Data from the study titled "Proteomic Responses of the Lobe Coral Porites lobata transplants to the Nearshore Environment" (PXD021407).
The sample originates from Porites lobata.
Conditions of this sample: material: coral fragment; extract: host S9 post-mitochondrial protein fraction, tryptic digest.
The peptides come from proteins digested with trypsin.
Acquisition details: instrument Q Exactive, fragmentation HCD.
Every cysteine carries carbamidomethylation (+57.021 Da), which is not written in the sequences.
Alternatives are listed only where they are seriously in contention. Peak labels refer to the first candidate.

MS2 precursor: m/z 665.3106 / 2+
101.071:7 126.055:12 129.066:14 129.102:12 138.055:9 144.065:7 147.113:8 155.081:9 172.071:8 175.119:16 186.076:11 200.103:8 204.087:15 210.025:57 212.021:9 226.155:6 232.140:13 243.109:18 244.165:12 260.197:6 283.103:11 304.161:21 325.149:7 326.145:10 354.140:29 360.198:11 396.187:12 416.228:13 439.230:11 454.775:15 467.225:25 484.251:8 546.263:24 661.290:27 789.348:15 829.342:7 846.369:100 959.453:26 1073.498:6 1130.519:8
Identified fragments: 175.119 -> y1, 232.140 -> y2, 360.198 -> y3, 546.263 -> y5, 661.290 -> y6, 789.348 -> y7, 846.369 -> y8, 959.453 -> y9, 1073.498 -> y10, 1130.519 -> y11, 129.066 -> b2, 200.103 -> b3, 484.251 -> b6, 829.342 -> y8-NH3, 354.140 -> b5-NH3, 467.225 -> b6-NH3, 101.071 -> a2, 172.071 -> internal-GN, 243.109 -> internal-AGN
First choice: GAAGNLGQDGEQGR
Confidence: 99%
PTMs: none | Share of listed intensity explained: 58% | Organism: Porites lobata | Order taken from the database: G1-A2, G10-E11